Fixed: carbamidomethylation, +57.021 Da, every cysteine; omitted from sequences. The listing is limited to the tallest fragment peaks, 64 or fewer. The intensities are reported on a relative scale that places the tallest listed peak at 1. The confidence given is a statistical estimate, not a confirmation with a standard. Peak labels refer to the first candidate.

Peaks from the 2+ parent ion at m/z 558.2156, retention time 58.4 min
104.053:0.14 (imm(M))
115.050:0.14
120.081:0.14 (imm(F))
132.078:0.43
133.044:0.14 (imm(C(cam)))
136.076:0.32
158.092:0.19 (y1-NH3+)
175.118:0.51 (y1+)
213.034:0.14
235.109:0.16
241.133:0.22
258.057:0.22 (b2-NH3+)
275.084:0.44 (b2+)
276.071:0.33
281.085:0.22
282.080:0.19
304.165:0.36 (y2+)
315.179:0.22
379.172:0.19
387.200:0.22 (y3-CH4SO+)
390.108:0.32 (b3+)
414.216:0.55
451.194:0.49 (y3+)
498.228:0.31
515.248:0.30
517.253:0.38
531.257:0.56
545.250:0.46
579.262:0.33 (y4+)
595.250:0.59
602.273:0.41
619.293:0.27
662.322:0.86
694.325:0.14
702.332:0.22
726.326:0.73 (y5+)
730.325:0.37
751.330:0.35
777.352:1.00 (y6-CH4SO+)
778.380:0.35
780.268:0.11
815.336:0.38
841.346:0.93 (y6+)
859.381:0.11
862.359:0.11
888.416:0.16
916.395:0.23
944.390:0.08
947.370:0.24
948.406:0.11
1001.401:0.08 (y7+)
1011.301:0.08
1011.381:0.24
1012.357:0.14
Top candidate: NCDFQM[Oxidation]ER
Match probability: 0.99
Chemical formula: C43H66N14O17S2
Calculated mass: 1114.4172 Da
Mass error: -0.5 ppm
Intensity explained: 37%
Bonds covered: 7 of 7
Order not fixed by the main ion series: none
Likely also present: REQMGQEGYSEM[Oxidation]GR (3+, m/z 558.57): 545.250 b4+ | 595.250 y5+ | 602.273 b5+ | 815.336 y7+ | 859.381 b7+ | 916.395 b8+

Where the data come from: Sample conditions: organism: Hordeum vulgare; material: seed embryo; extract: phosphopeptide enrichment (HAMMOC). Enzymatic digestion was performed using trypsin. Note that the instrument was TripleTOF 5600.